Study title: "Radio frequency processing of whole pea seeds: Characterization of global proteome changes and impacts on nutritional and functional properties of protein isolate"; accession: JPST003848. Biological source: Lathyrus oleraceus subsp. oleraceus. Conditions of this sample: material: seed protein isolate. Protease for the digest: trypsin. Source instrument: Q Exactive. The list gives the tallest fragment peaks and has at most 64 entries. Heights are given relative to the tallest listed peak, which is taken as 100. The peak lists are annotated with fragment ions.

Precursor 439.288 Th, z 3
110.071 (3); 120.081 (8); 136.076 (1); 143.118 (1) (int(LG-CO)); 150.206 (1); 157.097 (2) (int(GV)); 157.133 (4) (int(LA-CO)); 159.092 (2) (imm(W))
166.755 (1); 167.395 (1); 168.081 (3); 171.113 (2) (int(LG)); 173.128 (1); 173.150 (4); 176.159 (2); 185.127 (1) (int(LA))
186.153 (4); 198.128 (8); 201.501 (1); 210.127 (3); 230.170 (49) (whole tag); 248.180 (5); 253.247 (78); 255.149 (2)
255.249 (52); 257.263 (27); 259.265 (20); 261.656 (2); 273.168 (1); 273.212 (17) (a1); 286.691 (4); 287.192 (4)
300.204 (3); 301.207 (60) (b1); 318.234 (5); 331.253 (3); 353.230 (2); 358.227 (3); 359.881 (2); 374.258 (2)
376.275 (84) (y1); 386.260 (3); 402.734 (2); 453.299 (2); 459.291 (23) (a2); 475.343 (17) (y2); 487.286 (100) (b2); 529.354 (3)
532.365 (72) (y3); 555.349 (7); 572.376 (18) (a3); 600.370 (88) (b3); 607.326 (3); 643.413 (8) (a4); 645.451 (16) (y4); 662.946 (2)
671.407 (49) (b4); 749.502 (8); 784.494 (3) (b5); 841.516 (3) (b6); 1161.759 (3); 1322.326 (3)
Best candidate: (tmt)-AWLALGVK(tmt) - almost certain
Elemental formula: C58[13C]8H108N12[15N]2O13 | Bonds covered: 7 of 7 | Precursor neutral mass: 1314.842 Da | Order not fixed by the main ion series: none